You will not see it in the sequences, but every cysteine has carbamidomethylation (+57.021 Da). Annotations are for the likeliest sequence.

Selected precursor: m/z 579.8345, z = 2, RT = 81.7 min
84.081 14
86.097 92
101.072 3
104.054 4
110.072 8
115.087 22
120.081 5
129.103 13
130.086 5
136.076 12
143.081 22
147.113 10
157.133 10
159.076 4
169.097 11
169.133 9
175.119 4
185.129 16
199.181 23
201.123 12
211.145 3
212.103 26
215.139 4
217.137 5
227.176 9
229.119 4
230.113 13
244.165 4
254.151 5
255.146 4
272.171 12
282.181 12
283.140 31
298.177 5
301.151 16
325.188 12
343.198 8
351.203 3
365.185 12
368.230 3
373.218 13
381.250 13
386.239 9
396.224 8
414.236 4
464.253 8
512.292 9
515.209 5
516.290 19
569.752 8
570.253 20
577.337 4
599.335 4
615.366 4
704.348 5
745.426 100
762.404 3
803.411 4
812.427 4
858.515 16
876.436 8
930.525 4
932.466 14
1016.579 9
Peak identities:
mz,ion
147.113,y1+
365.185,y3+
464.253,y4+
577.337,y5+
745.426,y7+
373.218,y7++
858.515,y8+
1016.579,y10+
143.081,b2+
230.113,b3+
301.151,b4+
414.236,b5+
129.103,y1-H2O+
130.086,y1-NH3+
212.103,b3-H2O+
283.140,b4-H2O+
396.224,b5-H2O+
115.087,a2+
386.239,a5+
157.133,AL-CO internal
159.076,AS internal
169.097,PA internal
185.129,AL internal
211.145,LP internal
282.181,ALP internal
343.198,ASAL internal
381.250,PALV internal
512.292,PALVM internal
84.081,imm(K-NH3)
86.097,imm(L/I)
104.054,imm(M)
Match: AASALPALVMSK
ID confidence: secure
Next best: nothing close
Formula: C51H91N13O15S
Calculated mass: 1157.6478 Da
Matched intensity: 69%
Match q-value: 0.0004
Protein match: Large ribosomal subunit protein uL4 (Rpl4, Q9D8E6)
Location: 129-140
Protein's organism: Mus musculus
Peptide ends: one end was not made by the enzyme
Residues the ladder does not order: P6-A7, M10-S11

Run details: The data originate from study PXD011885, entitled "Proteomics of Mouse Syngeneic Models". Species of origin: Mus musculus. Lysis in 100 mM sodium carbonate; 20,000 g pellet as membrane fraction solubilised in RIPA; FASP digestion with trypsin/LysC; nano-LC C18 EASY-Spray column on Q Exactive, label-free (LFQ). The sample: strain: CT26; tumor type: colorectal cancer; extract: membrane-enriched fraction. Cleavage enzyme: trypsin. How were the spectra acquired? On Q Exactive, using HCD.